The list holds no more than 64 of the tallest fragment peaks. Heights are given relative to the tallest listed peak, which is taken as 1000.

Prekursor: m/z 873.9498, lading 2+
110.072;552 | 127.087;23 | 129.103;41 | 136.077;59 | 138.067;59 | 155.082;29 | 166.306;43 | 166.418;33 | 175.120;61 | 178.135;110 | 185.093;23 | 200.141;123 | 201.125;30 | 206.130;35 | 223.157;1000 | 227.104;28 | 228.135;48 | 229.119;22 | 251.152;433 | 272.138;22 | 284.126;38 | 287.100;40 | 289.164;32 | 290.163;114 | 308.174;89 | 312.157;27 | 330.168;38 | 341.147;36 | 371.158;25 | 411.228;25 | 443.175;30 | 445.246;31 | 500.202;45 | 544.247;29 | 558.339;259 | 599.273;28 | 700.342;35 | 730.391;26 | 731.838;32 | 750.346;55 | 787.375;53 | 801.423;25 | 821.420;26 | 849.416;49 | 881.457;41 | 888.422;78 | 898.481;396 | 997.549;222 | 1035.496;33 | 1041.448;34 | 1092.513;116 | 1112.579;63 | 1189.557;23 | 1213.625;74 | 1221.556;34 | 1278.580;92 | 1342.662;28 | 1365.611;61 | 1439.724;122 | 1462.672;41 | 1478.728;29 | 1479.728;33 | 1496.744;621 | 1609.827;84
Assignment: HIGPETDVPAGDIGVGGR
Confidence in the match: 90%
Modified residues: none; Elemental formula: C74H119N23O26; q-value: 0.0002; Order taken from the database: G11-D12, I13-V15
Labelled peaks:
ion	m/z
y1	175.120
y3	289.164
y6	558.339
y8	730.391
y9	801.423
y10	898.481
y11	997.549
y12	1112.579
y13	1213.625
y14	1342.662
y15	1439.724
y16	1496.744
y17	1609.827
b2	251.152
b3	308.174
b7	750.346
b8	849.416
b12	1189.557
y3-NH3	272.138
y10-NH3	881.457
y16-H2O	1478.728
y16-NH3	1479.728
b3-H2O	290.163
a2	223.157
a8	821.420
internal-GP-CO	127.087
internal-GP	155.082
internal-DI-CO	201.125
internal-PE	227.104
internal-DI	229.119
internal-GPE	284.126
internal-DVP	312.157
internal-PAGD	341.147
immonium H	110.072

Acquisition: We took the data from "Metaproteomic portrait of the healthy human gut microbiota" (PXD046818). Sample conditions: organism: human gut metagenome; material: feces; clinical group: healthy. enzyme=trypsin. Fragmentation by HCD; spectra measured on orbitrap.